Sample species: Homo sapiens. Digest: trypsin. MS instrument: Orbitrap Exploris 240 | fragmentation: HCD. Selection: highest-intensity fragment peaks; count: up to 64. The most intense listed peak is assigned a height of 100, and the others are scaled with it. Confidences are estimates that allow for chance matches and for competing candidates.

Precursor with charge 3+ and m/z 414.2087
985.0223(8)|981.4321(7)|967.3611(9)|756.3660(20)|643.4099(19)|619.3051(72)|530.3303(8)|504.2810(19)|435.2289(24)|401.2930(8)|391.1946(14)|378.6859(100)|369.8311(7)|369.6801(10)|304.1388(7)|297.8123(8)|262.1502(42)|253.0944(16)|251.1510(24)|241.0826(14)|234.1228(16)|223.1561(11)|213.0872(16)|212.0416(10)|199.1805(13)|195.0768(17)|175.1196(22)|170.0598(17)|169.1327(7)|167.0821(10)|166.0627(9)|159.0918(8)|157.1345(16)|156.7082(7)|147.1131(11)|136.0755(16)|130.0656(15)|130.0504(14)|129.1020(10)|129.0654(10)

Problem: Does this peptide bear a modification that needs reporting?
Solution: No modifications to list.

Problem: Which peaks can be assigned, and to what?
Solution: {"175.1196": "y1", "223.1561": "int LH-28", "241.0826": "b2-18", "251.1510": "int LH", "253.0944": "int HD", "262.1502": "y2", "369.6801": "y6-18^2", "378.6859": "y6^2", "391.1946": "y3", "435.2289": "y7^2", "504.2810": "y4", "619.3051": "y5", "756.3660": "y6"}

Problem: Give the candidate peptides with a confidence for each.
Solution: EEILHDLESR [99%]

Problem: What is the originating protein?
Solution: Myosin-10 (MYH10, P35580), residues 921 to 930.